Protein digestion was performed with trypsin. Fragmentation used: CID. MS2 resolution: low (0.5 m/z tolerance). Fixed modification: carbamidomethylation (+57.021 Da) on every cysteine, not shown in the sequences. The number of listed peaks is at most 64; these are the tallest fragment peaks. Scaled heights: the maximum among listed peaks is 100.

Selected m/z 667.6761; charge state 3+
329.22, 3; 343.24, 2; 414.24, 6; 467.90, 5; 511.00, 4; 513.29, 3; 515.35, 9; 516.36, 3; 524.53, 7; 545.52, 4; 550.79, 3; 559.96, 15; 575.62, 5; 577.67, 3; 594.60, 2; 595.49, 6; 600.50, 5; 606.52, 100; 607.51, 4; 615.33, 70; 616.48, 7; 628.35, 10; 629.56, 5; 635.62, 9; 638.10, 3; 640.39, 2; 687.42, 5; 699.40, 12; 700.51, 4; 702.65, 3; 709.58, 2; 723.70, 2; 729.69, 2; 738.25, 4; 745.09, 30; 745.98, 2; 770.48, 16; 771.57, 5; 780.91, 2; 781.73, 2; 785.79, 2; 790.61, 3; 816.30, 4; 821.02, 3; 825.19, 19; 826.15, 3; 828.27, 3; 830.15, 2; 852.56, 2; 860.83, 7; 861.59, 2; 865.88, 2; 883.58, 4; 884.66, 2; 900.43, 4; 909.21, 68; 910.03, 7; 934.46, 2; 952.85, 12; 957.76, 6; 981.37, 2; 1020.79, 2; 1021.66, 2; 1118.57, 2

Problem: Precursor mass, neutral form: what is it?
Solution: M = (m/z − 1.00728) × 3 = 2000.006 Da.

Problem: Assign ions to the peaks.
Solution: 606.52 = y17 3+; 909.21 = y17 2+; 745.09 = y14 2+; 825.19 = y15 2+; 770.48 = y8; 559.96 = b10 2+; 699.40 = y7; 952.85 = y18 2+; 628.35 = y6; 635.62 = y18 3+; 515.35 = y5; 414.24 = y4; 771.57 = y8 isotope; 883.58 = y9; 511.00 = y10 2+; 700.51 = y7 isotope; 516.36 = y5 isotope; 513.29 = b5; 884.66 = y9 isotope; 1118.57 = b10; 343.24 = y3

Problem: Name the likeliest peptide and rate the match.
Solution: PSPACPLEEHLAALTAAPR
Confidence in the match: high, 99%

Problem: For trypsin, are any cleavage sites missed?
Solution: Zero missed sites.

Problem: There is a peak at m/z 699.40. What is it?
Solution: Peak at m/z 699.40, assigned y7: the last 7 residues (ALTAAPR), charge 1+.